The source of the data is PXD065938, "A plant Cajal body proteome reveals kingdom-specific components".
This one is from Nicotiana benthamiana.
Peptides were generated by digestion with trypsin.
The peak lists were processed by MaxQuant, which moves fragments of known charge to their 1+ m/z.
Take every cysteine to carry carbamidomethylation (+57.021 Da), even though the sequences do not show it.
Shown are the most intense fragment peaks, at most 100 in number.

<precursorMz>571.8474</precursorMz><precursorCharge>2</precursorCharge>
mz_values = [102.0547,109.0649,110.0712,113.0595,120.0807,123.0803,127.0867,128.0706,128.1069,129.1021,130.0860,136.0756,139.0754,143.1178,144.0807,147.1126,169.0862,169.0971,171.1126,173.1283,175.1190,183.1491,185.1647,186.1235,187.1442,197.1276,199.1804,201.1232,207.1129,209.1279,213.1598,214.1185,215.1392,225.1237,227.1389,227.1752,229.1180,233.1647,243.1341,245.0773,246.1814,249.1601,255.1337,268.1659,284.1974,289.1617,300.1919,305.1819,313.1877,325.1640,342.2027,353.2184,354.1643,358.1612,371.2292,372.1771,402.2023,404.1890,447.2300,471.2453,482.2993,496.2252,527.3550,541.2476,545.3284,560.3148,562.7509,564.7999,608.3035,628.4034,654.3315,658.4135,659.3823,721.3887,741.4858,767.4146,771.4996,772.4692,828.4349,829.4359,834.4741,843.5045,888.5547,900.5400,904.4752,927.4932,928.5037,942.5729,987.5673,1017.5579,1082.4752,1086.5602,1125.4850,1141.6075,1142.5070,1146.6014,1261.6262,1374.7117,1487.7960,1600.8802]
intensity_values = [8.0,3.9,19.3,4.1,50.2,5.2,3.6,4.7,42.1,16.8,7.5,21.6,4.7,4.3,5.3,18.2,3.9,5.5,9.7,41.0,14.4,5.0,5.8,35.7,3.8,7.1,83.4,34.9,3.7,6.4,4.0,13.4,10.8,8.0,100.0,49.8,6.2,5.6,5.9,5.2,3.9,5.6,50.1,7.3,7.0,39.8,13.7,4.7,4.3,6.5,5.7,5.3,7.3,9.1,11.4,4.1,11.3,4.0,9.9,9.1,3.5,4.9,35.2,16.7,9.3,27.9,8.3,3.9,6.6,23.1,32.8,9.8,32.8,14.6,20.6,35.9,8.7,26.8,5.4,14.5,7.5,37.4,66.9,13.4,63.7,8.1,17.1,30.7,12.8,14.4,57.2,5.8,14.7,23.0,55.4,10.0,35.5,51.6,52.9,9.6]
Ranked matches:
1. SIVALVLNASR, firm, 99%
Modifications: none; Elemental formula: C50H91N15O15; Monoisotopic mass: 1141.6819 Da; Precursor error: -1.5 ppm; Backbone bonds with an ion: 7 of 10; Order not shown by the fragments: S1-I2, N8-S10
Explained peaks: a_2 = 173.1283, y_1 = 175.1190, b_2 = 201.1232, b_3 = 300.1919, b_4-H2O = 353.2184, b_4 = 371.2292, y_4 = 447.2300, y_5 = 560.3148, y_6 = 659.3823, y_7 = 772.4692, y_8 = 843.5045, y_9 = 942.5729